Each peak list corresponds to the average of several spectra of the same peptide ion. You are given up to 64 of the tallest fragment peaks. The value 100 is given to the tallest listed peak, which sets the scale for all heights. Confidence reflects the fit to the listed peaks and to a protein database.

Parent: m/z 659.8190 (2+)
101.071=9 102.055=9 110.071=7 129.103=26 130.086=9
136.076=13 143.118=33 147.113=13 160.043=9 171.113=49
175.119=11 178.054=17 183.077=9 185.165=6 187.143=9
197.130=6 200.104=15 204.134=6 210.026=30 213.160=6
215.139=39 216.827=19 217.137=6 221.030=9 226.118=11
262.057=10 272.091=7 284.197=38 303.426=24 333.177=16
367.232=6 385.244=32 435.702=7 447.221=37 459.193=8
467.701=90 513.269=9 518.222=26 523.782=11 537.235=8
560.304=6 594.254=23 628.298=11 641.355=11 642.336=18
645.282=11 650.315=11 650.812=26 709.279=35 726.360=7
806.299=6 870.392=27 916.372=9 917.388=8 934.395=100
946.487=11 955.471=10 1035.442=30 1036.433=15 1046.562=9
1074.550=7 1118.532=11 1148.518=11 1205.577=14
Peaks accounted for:
y1 +K	147.11
y5	537.24
y6 +G	594.25
y7 +N(deam)	709.28
y9 +PQ	934.40
y9²⁺	467.70
y10 +T	1035.44
y10²⁺	518.22
y11 +I	1148.52
b2 +AV	171.11
b3 +I	284.20
b4 +T	385.24
y1-H2O	129.10
y1-NH3	130.09
y7-CH4SO	645.28
y9-CH4SO	870.39
y9-H2O	916.37
y9-CH4SO²⁺	435.70
y9-NH3²⁺	459.19
b4-H2O	367.23
a2	143.12
prec-H2O²⁺	650.81
internal VI-CO	185.17
internal IT-CO	187.14
internal IT-H2O	197.13
internal VI	213.16
internal IT	215.14
internal PQ	226.12
Imm-Q	101.07
y9-H2O isotope	917.39
y10 isotope	1036.43
Shortlist:
* AVITPQN(deam)GAGM(ox)DK, 99%
Modified residues: deamidation on N7 and oxidation on M11
Residues the ladder does not order: A1-V2, P5-Q6, A9-D12

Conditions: The biological source of the sample is Escherichia coli. Method used for fragmentation: HCD.